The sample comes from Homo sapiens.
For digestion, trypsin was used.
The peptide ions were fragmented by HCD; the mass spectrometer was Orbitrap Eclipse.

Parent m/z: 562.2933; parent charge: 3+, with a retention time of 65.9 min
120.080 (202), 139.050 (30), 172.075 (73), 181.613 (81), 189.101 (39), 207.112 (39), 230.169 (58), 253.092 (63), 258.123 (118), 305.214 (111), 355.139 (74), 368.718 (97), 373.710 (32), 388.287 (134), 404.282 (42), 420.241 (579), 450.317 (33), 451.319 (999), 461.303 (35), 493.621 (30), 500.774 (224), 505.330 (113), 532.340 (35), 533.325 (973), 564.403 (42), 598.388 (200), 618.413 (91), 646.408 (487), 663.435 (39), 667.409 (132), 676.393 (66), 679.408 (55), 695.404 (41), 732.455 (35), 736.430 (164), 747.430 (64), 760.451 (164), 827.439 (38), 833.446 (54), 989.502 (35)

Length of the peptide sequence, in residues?
Its length is 8 residues.

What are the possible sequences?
{"[TMTpro]-DLLNC[Carbamidomethyl]S[Phospho]FK[TMTpro]": "99%"}

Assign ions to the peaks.
451.319 is y1; 598.388 is y2; 420.241 is b1; 533.325 is b2; 646.408 is b3; 760.451 is b4; 667.409 is y3-98; 827.439 is y4-98; 989.502 is b6-98; 505.330 is a2; 618.413 is a3; 732.455 is a4; 120.080 is Imm-F; 305.214 is whole tag

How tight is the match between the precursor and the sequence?
The theoretical m/z is 562.2924, which gives an error of +1.7 ppm.

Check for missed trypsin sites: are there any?
No, none.

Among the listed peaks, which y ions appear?
y1 and y2.

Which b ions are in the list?
b1, b2, b3 and b4.